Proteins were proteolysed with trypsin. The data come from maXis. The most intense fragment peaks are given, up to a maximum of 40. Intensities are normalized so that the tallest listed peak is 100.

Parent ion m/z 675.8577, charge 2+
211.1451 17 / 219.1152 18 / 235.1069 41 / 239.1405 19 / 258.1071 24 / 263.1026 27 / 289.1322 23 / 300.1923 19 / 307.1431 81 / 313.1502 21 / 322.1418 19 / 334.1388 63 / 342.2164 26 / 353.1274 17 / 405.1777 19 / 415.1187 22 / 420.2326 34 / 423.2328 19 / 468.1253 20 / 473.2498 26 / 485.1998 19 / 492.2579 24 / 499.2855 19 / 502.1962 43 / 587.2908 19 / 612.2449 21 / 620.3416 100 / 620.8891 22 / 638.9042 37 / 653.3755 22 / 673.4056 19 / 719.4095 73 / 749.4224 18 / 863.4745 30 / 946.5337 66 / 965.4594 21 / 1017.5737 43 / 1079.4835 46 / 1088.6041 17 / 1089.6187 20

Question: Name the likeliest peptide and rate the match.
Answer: DFAANLVSLIC(+57.02)K (0.99)

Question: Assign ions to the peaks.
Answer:
a(2) 235.1069
b(2) 263.1026
y(2)-H2O 289.1322
int LVS 300.1923
y(2) 307.1431
b(3) 334.1388
b(4) 405.1777
y(3) 420.2326
b(5)-NH3 502.1962
y(5) 620.3416
y(6) 719.4095
y(8) 946.5337
y(9) 1017.5737
y(10) 1088.6041

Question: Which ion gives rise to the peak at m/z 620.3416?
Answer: The identity of the m/z 620.3416 peak is y(5): the last 5 residues (SLICK), charge 1+.